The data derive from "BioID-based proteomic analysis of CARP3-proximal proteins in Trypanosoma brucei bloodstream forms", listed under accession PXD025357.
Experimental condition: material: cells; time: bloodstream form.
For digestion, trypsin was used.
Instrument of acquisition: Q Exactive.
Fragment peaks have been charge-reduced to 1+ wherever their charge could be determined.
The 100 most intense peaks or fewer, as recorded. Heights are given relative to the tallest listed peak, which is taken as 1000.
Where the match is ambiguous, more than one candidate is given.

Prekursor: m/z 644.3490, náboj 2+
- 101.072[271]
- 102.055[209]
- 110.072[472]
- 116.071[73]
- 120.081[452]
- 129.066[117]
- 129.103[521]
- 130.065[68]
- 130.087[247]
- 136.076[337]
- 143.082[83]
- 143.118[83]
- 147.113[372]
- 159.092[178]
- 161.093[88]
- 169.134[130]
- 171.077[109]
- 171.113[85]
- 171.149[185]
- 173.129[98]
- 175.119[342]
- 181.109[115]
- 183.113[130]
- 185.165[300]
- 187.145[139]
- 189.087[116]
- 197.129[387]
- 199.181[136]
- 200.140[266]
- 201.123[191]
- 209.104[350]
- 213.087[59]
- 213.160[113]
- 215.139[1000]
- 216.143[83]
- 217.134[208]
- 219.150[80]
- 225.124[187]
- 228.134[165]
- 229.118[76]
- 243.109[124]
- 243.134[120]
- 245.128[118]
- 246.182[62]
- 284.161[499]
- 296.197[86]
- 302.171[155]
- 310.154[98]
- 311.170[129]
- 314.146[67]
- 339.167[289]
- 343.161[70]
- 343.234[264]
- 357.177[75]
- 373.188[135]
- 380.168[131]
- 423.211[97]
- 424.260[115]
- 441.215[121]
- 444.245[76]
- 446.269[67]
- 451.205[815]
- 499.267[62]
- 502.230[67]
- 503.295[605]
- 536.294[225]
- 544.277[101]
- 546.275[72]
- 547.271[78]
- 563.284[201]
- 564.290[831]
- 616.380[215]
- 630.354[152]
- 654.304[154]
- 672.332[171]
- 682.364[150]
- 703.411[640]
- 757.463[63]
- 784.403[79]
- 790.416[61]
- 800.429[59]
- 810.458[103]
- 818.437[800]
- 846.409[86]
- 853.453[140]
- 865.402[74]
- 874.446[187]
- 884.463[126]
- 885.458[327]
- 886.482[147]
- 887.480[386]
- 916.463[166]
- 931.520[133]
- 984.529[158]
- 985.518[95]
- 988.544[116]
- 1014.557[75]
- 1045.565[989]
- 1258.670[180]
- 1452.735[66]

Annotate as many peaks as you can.
102.055 = a1 | 175.119 = y1 | 215.139 = a2 | 216.143 = a2 iso1 | 225.124 = b2-18 | 228.134 = int IGG | 243.134 = b2 | 339.167 = b4-18 | 343.161 = int GGLD | 357.177 = b4 | 446.269 = y4 | 503.295 = y5 | 616.380 = y6 | 654.304 = b7-18 | 703.411 = y7 | 800.429 = y8-18 | 818.437 = y8 | 931.520 = y9 | 988.544 = y10 | 1045.565 = y11

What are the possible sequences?
1. EIGGLDSIGGTLR, probability 99%

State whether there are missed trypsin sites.
Missed cleavages: none.